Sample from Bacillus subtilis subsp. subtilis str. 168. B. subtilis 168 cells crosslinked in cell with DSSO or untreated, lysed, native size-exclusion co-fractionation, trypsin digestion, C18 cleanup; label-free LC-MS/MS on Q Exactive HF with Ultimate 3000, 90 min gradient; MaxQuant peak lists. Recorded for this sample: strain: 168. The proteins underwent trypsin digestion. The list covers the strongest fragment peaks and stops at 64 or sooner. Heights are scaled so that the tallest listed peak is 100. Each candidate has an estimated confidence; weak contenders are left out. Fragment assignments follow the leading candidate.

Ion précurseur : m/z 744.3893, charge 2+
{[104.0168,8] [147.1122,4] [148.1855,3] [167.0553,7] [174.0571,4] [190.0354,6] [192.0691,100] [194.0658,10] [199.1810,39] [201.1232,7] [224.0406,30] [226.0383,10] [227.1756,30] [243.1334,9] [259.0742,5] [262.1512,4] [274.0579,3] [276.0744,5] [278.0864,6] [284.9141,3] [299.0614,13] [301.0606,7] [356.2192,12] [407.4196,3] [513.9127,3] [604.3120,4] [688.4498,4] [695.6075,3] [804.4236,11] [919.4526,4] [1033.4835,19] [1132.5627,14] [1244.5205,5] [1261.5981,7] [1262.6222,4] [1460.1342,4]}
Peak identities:
y2 +SR	262.1512
y5 +NDI	604.3120
y7 +SL	804.4236
y8 +D	919.4526
y9 +N	1033.4835
y10 +V	1132.5627
y11 +E	1261.5981
b2 +LL	227.1756
b3 +E	356.2192
a2	199.1810
Suggested sequence: LLEVNDSLNDISR
How sure: confident, 99%
Competing matches: nothing close
Calculated mass: 1486.7627 Da
Precursor mass error: +0.9 ppm
Protein match: Ribonucleoside-diphosphate reductase subunit alpha (nrdE, P50620)
Organism: Bacillus subtilis
Termini: one end was not made by the enzyme
Stretches of unproven order: S7-L8, N9-I11, S12-R13